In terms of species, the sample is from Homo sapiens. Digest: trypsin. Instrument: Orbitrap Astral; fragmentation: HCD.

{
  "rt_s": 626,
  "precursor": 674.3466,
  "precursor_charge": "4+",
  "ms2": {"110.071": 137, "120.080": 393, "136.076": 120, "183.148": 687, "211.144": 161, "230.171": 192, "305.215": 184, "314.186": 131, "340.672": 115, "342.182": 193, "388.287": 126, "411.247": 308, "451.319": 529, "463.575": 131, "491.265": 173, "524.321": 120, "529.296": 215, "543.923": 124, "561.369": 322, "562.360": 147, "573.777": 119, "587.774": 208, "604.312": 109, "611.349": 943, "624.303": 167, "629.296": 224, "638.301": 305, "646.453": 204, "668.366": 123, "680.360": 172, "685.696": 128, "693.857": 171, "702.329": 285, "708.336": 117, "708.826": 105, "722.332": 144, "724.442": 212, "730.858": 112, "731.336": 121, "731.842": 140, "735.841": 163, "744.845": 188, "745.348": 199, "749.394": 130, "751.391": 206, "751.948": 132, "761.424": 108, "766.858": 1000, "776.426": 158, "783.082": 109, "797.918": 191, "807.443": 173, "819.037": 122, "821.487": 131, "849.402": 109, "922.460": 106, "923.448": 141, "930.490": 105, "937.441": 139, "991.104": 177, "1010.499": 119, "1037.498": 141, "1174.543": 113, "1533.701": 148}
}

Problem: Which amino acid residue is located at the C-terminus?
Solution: Lysine, symbol K.

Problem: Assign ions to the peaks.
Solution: 451.319 (y1), 611.349 (y2), 724.442 (y3), 821.487 (y4), 411.247 (y4^2+), 922.460 (b5), 1037.498 (b6), 1174.543 (b7), 587.774 (b7^2+), 638.301 (b8^2+), 731.336 (b9^2+), 766.858 (b10^2+), 937.441 (b13^2+), 629.296 (b8-H2O^2+), 722.332 (b9-H2O^2+), 342.182 (int(PPF)), 110.071 (immonium H), 120.080 (immonium F), 305.215 (tag ion), 731.842 (b9^2+ isotope)

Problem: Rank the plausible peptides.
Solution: (+304.21)-SQC(+57.02)LEDHTWAPPFPIC(+57.02)K(+304.21) 99%